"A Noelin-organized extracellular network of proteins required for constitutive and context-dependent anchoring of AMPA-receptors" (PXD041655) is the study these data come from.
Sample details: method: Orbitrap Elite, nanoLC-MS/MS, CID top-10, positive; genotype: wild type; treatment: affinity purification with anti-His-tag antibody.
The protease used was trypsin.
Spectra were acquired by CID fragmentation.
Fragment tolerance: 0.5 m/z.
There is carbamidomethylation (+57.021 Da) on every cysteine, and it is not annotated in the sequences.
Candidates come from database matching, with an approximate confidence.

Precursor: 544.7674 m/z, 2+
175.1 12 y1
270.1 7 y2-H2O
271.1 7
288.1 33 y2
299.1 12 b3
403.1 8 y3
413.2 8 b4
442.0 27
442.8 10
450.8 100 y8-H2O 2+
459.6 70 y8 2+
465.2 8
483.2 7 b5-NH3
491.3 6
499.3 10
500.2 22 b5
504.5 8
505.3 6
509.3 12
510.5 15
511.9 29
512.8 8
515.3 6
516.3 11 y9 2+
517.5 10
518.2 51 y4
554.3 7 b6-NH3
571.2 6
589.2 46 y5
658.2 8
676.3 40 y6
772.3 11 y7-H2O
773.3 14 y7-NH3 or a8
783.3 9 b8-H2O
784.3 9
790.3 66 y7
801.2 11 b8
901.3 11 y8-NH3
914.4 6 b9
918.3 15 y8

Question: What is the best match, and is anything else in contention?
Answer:
  GLQNSAS[Formyl]DLR (high, 90%)